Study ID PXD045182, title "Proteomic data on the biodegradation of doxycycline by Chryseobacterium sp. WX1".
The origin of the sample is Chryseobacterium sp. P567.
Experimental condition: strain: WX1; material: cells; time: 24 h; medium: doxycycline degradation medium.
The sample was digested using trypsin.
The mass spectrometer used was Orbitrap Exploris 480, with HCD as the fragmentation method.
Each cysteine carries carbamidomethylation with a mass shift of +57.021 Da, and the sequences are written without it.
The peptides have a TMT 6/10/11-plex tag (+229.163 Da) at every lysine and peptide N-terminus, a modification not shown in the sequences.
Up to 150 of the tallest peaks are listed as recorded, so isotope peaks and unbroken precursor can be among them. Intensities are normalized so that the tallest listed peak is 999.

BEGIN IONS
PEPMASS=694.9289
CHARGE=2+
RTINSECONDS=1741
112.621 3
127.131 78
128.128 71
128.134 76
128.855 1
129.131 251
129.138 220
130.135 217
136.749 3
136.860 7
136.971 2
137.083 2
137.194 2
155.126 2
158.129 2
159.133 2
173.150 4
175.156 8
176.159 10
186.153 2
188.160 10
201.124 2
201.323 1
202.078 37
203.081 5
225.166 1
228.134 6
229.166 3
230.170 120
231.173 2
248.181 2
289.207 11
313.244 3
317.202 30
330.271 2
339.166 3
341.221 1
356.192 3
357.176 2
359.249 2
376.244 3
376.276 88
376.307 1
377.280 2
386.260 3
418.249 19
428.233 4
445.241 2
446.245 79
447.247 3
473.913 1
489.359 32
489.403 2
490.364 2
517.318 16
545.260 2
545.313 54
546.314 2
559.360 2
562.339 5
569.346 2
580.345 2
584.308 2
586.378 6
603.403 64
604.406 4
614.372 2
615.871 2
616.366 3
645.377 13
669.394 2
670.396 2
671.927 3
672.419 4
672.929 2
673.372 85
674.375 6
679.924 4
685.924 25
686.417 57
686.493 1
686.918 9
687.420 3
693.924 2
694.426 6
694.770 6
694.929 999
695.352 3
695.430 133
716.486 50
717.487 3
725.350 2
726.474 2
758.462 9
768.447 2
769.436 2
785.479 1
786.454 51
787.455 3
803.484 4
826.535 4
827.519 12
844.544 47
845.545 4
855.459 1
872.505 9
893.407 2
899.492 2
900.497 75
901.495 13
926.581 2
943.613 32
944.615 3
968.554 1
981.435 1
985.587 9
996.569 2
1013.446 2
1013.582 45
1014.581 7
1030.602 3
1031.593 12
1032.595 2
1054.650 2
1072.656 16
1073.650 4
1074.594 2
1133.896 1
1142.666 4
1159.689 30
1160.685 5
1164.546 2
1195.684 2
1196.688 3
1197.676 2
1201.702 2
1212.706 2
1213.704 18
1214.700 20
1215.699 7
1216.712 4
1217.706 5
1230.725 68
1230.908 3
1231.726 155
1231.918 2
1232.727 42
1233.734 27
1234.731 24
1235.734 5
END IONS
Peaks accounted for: 127.131 -> reporter ion | 128.128 -> reporter ion | 128.134 -> reporter ion | 129.131 -> reporter ion | 129.138 -> reporter ion | 130.135 -> reporter ion | 228.134 -> internal VQ | 230.170 -> cleaved tag | 231.173 -> cleaved tag isotope | 289.207 -> a1 | 317.202 -> b1 | 339.166 -> internal EVQ-18 | 341.221 -> internal VQL | 356.192 -> internal QLN | 357.176 -> internal EVQ | 359.249 -> y1-17 | 376.276 -> y1 | 377.280 -> y1 isotope | 418.249 -> a2 | 428.233 -> b2-18 | 446.245 -> b2 | 447.247 -> b2 isotope | 489.359 -> y2 | 490.364 -> y2 isotope | 517.318 -> a3 | 545.313 -> b3 | 546.314 -> b3 isotope | 586.378 -> y3-17 | 603.403 -> y3 | 604.406 -> y3 isotope | 645.377 -> a4 | 673.372 -> b4 | 674.375 -> b4 isotope | 685.924 -> parent-18(2+) | 686.417 -> parent-17(2+) | 686.918 -> parent-17(2+) isotope | 687.420 -> parent-17(2+) 2nd isotope | 694.929 -> parent(2+) | 695.430 -> parent(2+) isotope | 716.486 -> y4 | 717.487 -> y4 isotope | 758.462 -> a5 | 768.447 -> b5-18 | 769.436 -> b5-17 | 786.454 -> b5 | 787.455 -> b5 isotope | 827.519 -> y5-17 | 844.544 -> y5 | 845.545 -> y5 isotope | 872.505 -> a6 | 900.497 -> b6 | 901.495 -> b6 isotope | 926.581 -> y6-17 | 943.613 -> y6 | 944.615 -> y6 isotope | 985.587 -> a7 | 1013.582 -> b7 | 1014.581 -> b7 isotope | 1054.650 -> y7-18 | 1072.656 -> y7
Peptide: SEVQLNIK
ID confidence: firm, 99%
Modifications: only the fixed ones
Molecular formula: C56[13C]8H111N13[15N]2O18
Error: -0.6 ppm
Share of listed intensity explained: 83%
Bond coverage: 7 of 7
Order taken from the database: none